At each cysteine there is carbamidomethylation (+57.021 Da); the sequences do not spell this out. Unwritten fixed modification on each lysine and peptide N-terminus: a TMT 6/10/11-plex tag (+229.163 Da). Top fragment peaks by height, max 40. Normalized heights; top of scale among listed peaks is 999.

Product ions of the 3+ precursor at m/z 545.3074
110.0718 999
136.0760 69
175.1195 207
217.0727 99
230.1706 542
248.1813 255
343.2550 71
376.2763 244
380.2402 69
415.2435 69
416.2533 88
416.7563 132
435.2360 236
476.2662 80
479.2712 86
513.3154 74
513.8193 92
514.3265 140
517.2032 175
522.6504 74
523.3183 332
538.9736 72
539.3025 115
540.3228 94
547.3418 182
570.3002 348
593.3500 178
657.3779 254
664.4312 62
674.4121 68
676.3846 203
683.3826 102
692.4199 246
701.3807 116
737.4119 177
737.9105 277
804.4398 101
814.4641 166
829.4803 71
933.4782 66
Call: LYSVHQEGNK with an M+1 precursor (fair, 80%)
Peak annotations: 376.2763 [y1], 547.3418 [y3], 676.3846 [y4], 804.4398 [y5], 343.2550 [b1], 593.3500 [b3], 692.4199 [b4], 829.4803 [b5], 415.2435 [b5(2+)], 479.2712 [b6(2+)], 674.4121 [b4-H2O], 538.9736 [precursor-H2O(3+)], 539.3025 [precursor-NH3(3+)], 110.0718 [imm(H)], 136.0760 [imm(Y)], 230.1706 [intact tag]

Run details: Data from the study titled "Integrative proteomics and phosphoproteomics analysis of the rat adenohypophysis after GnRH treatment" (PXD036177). Source organism: Rattus norvegicus. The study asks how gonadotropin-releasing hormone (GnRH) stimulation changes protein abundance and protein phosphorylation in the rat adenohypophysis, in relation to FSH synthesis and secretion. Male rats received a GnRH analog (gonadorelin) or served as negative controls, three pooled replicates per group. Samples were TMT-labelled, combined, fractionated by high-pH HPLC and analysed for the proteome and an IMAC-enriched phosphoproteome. Conditions of this sample: material: adenohypophysis; multiplexed conditions: negative control and GnRH (gonadorelin) treated. The proteins were cleaved with trypsin. The mass spectrometer used was Q Exactive HF, with HCD as the fragmentation method.